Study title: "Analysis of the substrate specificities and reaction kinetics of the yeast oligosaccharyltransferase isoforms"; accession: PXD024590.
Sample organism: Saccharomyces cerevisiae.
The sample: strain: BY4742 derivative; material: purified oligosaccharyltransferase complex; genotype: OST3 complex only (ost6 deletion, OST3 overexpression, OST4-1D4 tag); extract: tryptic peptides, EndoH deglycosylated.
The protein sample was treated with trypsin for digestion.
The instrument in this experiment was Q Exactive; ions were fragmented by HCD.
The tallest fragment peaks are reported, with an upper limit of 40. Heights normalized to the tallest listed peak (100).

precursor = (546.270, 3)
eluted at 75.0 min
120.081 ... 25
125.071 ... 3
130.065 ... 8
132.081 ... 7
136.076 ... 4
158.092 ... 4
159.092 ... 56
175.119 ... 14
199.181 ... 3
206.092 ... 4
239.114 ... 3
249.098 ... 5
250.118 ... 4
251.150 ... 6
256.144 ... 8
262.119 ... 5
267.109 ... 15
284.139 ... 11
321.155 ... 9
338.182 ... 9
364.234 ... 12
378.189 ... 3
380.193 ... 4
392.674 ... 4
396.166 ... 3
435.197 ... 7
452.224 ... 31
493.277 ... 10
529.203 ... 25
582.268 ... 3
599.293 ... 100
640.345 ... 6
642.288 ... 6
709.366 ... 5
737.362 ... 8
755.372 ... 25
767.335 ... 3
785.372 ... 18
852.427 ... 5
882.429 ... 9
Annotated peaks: 175.119 = y1 | 338.182 = y2 | 452.224 = y3 | 599.293 = y4 | 785.372 = y5 | 882.429 = y6 | 364.234 = b3 | 493.277 = b4 | 640.345 = b5 | 755.372 = b6 | 378.189 = b6^2 | 852.427 = b7 | 158.092 = y1-17 | 321.155 = y2-17 | 435.197 = y3-17 | 582.268 = y4-17 | 737.362 = b6-18 | 199.181 = a2 | 239.114 = internal HE-28 | 249.098 = internal HE-18 | 251.150 = internal IH | 256.144 = internal PW-28 | 262.119 = internal FN | 267.109 = internal HE | 284.139 = internal PW | 380.193 = internal IHE | 529.203 = internal HEFD | 120.081 = imm(F) | 136.076 = imm(Y) | 159.092 = imm(W)
ID: IIHEFDPWFNYR (near certain)
PTMs: none | Intensity explained: 90% | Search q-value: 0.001 | Protein: Dolichyl-diphosphooligosaccharide--protein glycosyltransferase subunit STT3 (STT3, P39007) | Protein positions: 42-53 | Taxon: Saccharomyces cerevisiae | Observed mass: 1635.788 Da